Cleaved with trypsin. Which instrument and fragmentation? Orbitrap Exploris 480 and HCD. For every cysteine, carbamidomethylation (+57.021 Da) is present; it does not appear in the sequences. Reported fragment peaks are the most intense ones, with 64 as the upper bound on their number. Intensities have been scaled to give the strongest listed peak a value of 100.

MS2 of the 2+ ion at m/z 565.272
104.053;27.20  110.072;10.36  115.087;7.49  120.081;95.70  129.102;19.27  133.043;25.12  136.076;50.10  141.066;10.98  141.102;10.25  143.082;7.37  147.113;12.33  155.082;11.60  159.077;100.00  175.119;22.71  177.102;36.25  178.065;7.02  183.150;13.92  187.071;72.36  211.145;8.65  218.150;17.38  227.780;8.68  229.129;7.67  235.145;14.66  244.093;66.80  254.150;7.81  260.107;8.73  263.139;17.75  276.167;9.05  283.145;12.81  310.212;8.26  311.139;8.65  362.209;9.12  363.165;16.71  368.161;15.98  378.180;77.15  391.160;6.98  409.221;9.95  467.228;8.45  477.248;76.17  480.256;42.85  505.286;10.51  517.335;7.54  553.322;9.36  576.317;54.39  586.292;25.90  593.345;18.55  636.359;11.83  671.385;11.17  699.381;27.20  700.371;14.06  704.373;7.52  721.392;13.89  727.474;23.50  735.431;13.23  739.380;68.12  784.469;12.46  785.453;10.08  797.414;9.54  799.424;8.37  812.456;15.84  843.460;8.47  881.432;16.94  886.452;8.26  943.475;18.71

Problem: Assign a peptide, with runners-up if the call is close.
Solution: DAGFYVVCAK
ID confidence: near certain, 99%
Runners-up: none close

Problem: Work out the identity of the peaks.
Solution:
159.077 → a2
120.081 → immonium F
378.180 → y3
477.248 → y4
187.071 → b2
739.380 → y6
244.093 → b3
576.317 → y5
136.076 → immonium Y
133.043 → immonium C(cam)
129.102 → y1-H2O
943.475 → y8
263.139 → int(YV)
218.150 → y2
363.165 → a4
368.161 → int(GFY)
235.145 → int(YV-CO)
283.145 → int(FY-CO)
147.113 → y1
362.209 → int(YVV)
260.107 → int(VC)
311.139 → int(FY)
467.228 → int(GFYV)
886.452 → y7
391.160 → b4

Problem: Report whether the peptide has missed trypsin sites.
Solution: No.

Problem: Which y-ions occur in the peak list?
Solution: y1, y2, y3, y4, y5, y6, y7 and y8.

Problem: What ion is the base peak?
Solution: m/z 159.077 is a2: the first 2 residues (DA), charge 1+, minus CO.